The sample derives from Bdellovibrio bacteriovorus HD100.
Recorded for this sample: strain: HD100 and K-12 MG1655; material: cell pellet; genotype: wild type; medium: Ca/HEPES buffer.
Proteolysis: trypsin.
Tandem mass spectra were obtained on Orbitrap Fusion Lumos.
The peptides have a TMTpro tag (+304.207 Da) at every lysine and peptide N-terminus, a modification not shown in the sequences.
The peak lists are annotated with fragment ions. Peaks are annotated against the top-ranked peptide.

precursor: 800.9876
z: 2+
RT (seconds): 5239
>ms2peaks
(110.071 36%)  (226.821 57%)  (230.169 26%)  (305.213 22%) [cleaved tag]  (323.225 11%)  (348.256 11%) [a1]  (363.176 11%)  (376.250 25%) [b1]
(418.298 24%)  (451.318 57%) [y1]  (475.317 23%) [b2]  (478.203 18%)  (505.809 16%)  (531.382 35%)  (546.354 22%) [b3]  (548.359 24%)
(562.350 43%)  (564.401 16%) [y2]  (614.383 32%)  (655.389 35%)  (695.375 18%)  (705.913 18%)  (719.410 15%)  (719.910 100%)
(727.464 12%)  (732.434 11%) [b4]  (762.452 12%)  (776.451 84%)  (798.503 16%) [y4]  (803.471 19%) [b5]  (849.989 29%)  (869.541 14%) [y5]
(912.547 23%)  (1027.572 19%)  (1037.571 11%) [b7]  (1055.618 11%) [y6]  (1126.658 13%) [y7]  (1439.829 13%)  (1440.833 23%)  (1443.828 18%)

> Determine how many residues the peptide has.
The peptide is 9 residues long.

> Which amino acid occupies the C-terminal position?
Residue: lysine (K).

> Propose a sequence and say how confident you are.
AVAWASFLK
Chance of being right: 0.99